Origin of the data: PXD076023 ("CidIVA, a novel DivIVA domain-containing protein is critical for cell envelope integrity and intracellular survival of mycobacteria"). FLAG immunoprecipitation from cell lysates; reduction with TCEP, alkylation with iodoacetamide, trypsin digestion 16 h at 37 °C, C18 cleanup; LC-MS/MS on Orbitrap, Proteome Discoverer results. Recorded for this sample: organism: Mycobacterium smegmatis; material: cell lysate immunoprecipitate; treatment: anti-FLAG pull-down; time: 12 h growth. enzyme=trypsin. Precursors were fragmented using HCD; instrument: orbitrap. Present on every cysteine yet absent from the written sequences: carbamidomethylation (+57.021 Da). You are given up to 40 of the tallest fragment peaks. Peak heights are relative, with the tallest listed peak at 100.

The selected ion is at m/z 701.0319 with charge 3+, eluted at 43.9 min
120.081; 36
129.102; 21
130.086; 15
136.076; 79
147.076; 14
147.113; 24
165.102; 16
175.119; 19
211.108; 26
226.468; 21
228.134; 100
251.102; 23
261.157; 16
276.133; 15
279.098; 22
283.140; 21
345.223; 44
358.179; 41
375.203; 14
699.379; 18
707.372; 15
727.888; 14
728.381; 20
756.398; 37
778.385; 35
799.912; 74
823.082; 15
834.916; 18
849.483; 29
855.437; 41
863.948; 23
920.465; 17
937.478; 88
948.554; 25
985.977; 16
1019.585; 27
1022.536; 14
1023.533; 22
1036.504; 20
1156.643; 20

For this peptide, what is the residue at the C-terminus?
Arginine, written R.

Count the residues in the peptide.
20 amino acid residues.

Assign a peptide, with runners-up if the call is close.
VQFQSGGPGSHAVYLLDGLR
Estimated confidence: 0.99

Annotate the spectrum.
imm(F) = 120.081, imm(Y) = 136.076, y1 = 175.119, b2-NH3 = 211.108, b2 = 228.134, internal-QF = 276.133, y3 = 345.223, b3-NH3 = 358.179, b3 = 375.203, y13++ = 699.379, y14++ = 727.888, y15++ = 756.398, y16++ = 799.912, y7 = 849.483, y17-NH3++ = 855.437, y17++ = 863.948, y18++ = 937.478, y8 = 948.554, y9 = 1019.585, y10 = 1156.643

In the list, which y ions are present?
y1, y3, y7, y8, y9, y10, y13, y14, y15, y16, y17 and y18.